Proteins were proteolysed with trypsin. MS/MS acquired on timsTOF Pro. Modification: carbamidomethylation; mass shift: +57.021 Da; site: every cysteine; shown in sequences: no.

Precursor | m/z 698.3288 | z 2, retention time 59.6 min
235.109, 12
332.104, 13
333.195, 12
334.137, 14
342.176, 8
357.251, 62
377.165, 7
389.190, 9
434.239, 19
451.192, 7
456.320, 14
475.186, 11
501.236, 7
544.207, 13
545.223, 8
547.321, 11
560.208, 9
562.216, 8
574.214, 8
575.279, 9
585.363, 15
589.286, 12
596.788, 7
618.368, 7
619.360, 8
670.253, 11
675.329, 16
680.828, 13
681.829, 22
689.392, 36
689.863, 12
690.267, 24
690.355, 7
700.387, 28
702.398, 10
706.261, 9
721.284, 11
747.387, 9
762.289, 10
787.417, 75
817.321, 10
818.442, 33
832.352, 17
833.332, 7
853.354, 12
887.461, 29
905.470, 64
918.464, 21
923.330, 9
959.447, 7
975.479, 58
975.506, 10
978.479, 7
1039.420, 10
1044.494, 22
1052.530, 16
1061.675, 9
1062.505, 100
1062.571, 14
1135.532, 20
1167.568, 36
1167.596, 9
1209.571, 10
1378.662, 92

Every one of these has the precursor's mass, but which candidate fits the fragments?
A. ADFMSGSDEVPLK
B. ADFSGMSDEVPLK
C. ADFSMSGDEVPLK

It is B, ADFSGMSDEVPLK.

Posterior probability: 0.99
Peak assignments: b3 (334.137), y3 (357.251), y4 (456.320), y5 (585.363), y11-NH3++ (596.788), y6 (700.387), y7 (787.417), y8 (918.464), y9 (975.479), b10 (1039.420), y10-H2O (1044.494), y10 (1062.505), y11 (1209.571)